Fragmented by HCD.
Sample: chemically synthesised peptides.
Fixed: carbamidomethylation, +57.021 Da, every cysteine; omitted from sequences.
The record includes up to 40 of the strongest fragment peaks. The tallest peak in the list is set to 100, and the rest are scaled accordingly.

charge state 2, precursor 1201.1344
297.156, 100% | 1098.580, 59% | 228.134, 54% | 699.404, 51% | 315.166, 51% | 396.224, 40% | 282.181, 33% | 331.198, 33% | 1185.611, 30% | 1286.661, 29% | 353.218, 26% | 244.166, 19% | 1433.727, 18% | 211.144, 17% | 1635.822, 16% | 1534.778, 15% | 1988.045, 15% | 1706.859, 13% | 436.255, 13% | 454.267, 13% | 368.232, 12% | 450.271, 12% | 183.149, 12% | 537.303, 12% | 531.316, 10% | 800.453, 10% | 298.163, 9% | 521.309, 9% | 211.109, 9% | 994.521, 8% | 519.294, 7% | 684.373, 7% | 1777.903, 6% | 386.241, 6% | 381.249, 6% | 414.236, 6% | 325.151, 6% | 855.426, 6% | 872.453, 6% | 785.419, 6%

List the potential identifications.
VQSVPLAATTFTSPSNTPASISPK
How sure: 99%

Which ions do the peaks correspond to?
  244.17 y2
  331.20 y3
  531.32 y5
  699.40 y7
  800.45 y8
  1098.58 y11
  1185.61 y12
  1286.66 y13
  1433.73 y14
  1534.78 y15
  1635.82 y16
  1706.86 y17
  1777.90 y18
  1988.05 y20
  994.52 y20++
  228.13 b2
  315.17 b3
  414.24 b4
  211.11 b2-NH3
  297.16 b3-H2O
  396.22 b4-H2O
  386.24 a4
  183.15 int. PL-CO
  211.14 int. PL
  282.18 int. PLA
  353.22 int. PLAA
  381.25 int. VPLA
  454.27 int. PLAAT

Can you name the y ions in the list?
y2, y3, y5, y7, y8, y11, y12, y13, y14, y15, y16, y17, y18 and y20.

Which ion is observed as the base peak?
m/z 297.156 represents b3-H2O, namely the first 3 residues (VQS), charge 1+ after loss of water.